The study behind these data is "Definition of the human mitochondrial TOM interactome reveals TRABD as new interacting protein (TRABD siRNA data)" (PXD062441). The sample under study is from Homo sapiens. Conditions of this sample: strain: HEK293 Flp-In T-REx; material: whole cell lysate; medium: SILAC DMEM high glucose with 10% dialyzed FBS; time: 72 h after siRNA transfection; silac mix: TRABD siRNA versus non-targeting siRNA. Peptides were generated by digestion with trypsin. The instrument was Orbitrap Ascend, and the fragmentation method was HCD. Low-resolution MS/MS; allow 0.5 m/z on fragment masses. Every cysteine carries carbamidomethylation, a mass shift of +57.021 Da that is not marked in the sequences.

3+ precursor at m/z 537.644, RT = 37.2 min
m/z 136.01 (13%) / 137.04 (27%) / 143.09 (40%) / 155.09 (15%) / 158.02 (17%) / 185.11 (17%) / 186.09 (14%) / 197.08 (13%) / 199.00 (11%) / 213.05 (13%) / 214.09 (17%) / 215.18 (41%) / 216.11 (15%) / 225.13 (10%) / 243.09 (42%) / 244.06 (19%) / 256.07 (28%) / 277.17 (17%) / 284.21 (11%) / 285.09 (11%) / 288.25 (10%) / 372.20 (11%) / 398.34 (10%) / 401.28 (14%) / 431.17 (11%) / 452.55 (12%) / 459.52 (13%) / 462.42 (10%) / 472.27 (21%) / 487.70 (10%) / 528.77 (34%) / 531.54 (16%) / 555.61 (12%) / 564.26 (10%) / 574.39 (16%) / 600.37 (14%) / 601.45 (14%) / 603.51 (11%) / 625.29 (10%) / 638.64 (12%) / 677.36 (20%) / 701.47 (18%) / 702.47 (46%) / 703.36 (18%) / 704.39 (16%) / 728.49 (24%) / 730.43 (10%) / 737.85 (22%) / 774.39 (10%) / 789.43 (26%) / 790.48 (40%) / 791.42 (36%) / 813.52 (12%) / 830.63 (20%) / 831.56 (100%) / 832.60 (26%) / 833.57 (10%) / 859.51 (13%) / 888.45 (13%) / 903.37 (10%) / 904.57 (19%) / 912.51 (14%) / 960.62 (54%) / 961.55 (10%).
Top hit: K(+8.01)PTLDK(+8.01)PSPETFVK(+8.01) [tentative, 50%]
Neutral mass: 1609.910 Da
Interpreted peaks: 155.09 [y1] | 401.28 [y3] | 555.61 [b10(2+)] | 728.49 [y6] | 737.85 [y13(2+)] | 912.51 [y8]